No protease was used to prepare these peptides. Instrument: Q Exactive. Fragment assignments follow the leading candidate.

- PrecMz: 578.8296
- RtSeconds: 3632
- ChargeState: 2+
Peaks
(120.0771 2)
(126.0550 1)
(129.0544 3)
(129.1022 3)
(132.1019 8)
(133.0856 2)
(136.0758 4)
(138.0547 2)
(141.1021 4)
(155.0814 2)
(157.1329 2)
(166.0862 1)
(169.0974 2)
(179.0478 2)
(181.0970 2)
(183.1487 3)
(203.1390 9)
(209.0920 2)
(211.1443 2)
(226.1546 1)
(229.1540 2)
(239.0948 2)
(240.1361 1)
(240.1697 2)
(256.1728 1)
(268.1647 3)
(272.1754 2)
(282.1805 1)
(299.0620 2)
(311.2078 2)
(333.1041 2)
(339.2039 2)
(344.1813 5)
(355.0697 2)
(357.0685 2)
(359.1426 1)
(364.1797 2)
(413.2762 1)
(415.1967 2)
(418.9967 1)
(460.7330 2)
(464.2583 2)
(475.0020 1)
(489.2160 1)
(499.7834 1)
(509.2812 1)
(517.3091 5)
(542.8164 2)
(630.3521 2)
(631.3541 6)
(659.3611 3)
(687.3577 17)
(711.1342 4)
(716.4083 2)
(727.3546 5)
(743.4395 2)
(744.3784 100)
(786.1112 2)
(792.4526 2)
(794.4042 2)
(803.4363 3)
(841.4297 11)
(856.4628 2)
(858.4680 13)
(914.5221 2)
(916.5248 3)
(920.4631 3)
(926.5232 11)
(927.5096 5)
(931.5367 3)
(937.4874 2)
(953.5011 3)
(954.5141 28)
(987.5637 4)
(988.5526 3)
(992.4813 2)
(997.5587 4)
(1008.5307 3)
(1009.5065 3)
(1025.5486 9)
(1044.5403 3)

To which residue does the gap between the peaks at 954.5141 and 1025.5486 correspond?
The gap equals 71.0345 and corresponds to alanine (A), which has a residue mass of 71.0371.

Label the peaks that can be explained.
y1: 132.1019
y2: 203.1390
y4: 413.2762
b2: 209.0920
b6: 687.3577
b6++: 344.1813
b7: 744.3784
b8: 841.4297
b9: 954.5141
b10: 1025.5486
y9-NH3: 931.5367
b7-NH3: 727.3546
b7-NH3++: 364.1797
b9-NH3: 937.4874
b10-NH3: 1008.5307
a2: 181.0970
a6: 659.3611
a9: 926.5232
a10: 997.5587
GP internal: 155.0814
PL-CO internal: 183.1487
PL internal: 211.1443
GPL internal: 268.1647
PLA internal: 282.1805
GPLA internal: 339.2039

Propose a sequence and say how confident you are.
(-17.03)-QPRPPQGPLAL, probability 99%